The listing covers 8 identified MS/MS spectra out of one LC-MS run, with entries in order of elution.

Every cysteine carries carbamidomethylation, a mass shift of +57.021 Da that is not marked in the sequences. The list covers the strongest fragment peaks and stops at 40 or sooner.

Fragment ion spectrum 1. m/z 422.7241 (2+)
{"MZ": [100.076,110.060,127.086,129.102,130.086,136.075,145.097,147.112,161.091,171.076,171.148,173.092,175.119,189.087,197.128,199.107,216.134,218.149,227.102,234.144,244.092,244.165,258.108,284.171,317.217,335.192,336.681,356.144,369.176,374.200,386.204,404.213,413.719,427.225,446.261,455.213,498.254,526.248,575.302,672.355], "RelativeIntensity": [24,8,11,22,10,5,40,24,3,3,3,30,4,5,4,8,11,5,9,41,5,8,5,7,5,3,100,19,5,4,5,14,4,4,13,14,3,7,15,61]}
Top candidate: ATPEEVAK, near certain
Modifications: none
Source protein: Fructose-bisphosphate aldolase (AXG93_4542s1060, A0A176W271)
Position in protein: 281-288
Species: Marchantia polymorpha
Ion assignments:
129.102  y1-18
130.086  y1-17
145.097  a2
147.112  y1
173.092  b2
199.107  internal TP
218.149  y2
227.102  internal PE
317.217  y3
336.681  y6^2+
356.144  internal PEE
413.719  p-18^2+
446.261  y4
455.213  internal PEEV
526.248  internal PEEVA
575.302  y5
672.355  y6

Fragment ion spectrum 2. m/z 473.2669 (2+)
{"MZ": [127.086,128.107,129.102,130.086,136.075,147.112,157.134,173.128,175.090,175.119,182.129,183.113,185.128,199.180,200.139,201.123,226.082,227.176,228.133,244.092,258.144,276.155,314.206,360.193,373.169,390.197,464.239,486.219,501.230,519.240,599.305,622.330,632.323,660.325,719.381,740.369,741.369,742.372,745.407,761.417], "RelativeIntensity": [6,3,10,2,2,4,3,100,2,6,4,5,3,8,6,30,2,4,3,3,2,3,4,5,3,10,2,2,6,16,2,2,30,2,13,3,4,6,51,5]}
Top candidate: SIILENEK, near certain
Modifications: none
Source protein: prolycopene isomerase (Mp_5g24430, A0AAF6BLT6)
Position in protein: 348-355
Species: Marchantia polymorpha
Ion assignments:
129.102  y1-18
130.086  y1-17
147.112  y1
173.128  a2
183.113  b2-18
199.180  internal II-28
201.123  b2
226.082  internal EN-18
227.176  internal II
244.092  internal EN
258.144  y2-18
276.155  y2
314.206  b3
373.169  y3-17
390.197  y3
486.219  internal LENE
501.230  y4-18
519.240  y4
632.323  y5
745.407  y6

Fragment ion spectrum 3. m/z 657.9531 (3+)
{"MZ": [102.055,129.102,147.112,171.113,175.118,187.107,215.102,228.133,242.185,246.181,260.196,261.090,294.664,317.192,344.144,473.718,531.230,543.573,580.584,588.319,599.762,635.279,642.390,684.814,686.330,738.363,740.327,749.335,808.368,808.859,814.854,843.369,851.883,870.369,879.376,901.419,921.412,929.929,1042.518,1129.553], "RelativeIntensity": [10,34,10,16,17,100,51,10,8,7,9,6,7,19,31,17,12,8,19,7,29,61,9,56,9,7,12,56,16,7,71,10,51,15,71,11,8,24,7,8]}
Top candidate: DVEMEVAHDENDRDAAR, near certain
Modifications: none
Source protein: Uncharacterized protein (AXG93_1881s1240, A0A176W5B2)
Position in protein: 935-951
Species: Marchantia polymorpha
Ion assignments:
102.055  immonium E
171.113  internal VA
175.118  y1
187.107  a2
215.102  b2
261.090  internal EM
294.664  y5^2+
317.192  y3
344.144  b3
473.718  y8^2+
531.230  y9^2+
543.573  y14^3+
588.319  y5
599.762  y10^2+
635.279  y11^2+
684.814  y12^2+
740.327  y13-18^2+
749.335  y13^2+
814.854  y14^2+
870.369  y15-18^2+
879.376  y15^2+

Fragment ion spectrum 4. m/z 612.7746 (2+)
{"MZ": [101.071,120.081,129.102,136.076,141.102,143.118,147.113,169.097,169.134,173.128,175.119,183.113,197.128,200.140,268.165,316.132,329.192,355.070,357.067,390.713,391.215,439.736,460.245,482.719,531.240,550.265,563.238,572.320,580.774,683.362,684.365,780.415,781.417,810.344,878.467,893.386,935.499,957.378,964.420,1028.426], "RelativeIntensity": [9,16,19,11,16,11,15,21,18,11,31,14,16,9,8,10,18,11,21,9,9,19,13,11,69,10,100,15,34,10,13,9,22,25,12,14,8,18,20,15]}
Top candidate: VPAM[Oxidation]MELM[Oxidation]DR, very likely
Modifications: oxidation on M4 and oxidation on M8
Ion assignments:
169.134  a2
175.119  y1
197.128  b2
268.165  b3
316.132  internal PAM[Oxidation]
531.240  y9-64^2+
550.265  y4
563.238  y9^2+
580.774  p-64^2+
810.344  y6
893.386  y7-64
957.378  y7
964.420  y8-64
1028.426  y8

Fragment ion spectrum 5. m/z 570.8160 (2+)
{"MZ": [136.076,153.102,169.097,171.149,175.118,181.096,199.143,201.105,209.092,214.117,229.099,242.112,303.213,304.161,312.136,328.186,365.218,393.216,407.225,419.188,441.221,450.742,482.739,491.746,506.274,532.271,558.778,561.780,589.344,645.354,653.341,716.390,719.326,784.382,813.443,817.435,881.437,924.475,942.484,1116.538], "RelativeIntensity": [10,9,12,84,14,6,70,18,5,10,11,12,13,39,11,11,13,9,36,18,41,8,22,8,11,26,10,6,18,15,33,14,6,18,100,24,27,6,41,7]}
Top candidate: VVEPALLDER, near certain
Modifications: none
Source protein: DUF7725 domain-containing protein (AXG93_3986s1230, A0A176VQF2)
Position in protein: 836-845
Species: Marchantia polymorpha
Ion assignments:
169.097  internal PA
171.149  a2
175.118  y1
199.143  b2
304.161  y2
328.186  b3
407.225  y7^2+
419.188  y3
532.271  y4
645.354  y5
716.390  y6
813.443  y7
924.475  y8-18
942.484  y8

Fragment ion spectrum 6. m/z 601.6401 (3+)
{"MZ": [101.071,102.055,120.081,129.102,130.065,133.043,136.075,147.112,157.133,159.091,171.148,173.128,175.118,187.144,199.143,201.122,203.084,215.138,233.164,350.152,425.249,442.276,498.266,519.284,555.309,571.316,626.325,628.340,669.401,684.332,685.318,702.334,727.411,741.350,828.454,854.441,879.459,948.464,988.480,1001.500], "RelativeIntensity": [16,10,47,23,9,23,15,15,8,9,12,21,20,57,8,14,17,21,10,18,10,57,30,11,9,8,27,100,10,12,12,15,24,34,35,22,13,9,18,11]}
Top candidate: TLGNTSQICTVGEPLGR, near certain
Modifications: only the fixed ones
Ion assignments:
101.071  immonium Q
102.055  immonium E
133.043  immonium C(cam)
173.128  internal TV-28
175.118  y1
187.144  a2
201.122  internal TV
215.138  b2
425.249  y4-17
442.276  y4
571.316  y5
628.340  y6
684.332  b7-18
685.318  b7-17
702.334  b7
727.411  y7
828.454  y8
988.480  y9
Likely co-fragmented peptide: MAFLDGAPPER [z=2] - b2 203.084, b3 350.152, y4 498.266, y6 626.325, y7 741.350, y9 1001.500

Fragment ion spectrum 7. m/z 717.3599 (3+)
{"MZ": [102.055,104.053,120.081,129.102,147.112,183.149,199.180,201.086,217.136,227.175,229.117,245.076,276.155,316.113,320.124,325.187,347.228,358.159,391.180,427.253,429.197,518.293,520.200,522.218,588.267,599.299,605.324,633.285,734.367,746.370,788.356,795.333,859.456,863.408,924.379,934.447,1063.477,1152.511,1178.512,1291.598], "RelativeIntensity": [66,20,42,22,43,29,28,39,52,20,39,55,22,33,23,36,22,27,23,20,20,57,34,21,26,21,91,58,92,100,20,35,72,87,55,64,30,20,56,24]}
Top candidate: FGDAEILIIDEAEESGNTVK, very likely
Modifications: none
Source protein: VOC domain-containing protein (AXG93_3040s1390, A0A176W188)
Position in protein: 98-117
Species: Marchantia polymorpha
Ion assignments:
102.055  immonium E
120.081  immonium F
129.102  y1-18
147.112  y1
199.180  internal IL-28
201.086  internal AE
227.175  internal IL
229.117  internal ID
245.076  internal DE
316.113  internal DAE
320.124  b3
347.228  y3
358.159  internal IDE
427.253  internal AEIL
429.197  internal DAEI
518.293  y5
520.200  b5
605.324  y6
633.285  b6
734.367  y7
746.370  b7
859.456  b8
863.408  y8
934.447  y9
1063.477  y10
1178.512  y11
1291.598  y12

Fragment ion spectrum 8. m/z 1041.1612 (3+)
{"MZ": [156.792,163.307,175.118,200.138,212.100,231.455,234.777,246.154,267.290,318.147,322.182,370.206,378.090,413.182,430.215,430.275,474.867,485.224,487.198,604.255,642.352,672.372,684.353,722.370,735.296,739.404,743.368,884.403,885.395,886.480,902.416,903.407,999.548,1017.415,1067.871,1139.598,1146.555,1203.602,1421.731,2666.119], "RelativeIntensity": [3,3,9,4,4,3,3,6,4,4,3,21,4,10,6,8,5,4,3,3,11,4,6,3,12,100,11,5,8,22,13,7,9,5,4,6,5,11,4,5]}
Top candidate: QVMALCQAPFLM[Oxidation]DDPNAGM[Oxidation]LFPPDAIAR, very likely
Modifications: oxidation on M12 and oxidation on M19
Source protein: Aminotransferase class I/classII large domain-containing protein (AXG93_4689s1670, A0A176WKI5)
Position in protein: 62-89
Species: Marchantia polymorpha
Ion assignments:
175.118  y1
200.138  a2
212.100  internal PN
246.154  y2
318.147  internal GM[Oxidation]L
370.206  y7^2+
413.182  b4-17
430.275  y4
642.352  y6
722.370  y7-17
735.296  internal PFLM[Oxidation]DD
739.404  y7
743.368  y14^2+
884.403  b8-18
885.395  b8-17
886.480  y8
902.416  b8
999.548  y9
1203.602  y11

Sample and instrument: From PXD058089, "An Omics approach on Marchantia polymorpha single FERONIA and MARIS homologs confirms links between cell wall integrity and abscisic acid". Sample from Marchantia polymorpha. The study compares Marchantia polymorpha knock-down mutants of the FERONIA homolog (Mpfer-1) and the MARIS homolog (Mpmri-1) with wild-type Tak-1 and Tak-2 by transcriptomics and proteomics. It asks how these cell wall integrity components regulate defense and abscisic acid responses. Digestion enzyme: trypsin. The measurements used Q Exactive Plus as the mass spectrometer and HCD for fragmentation.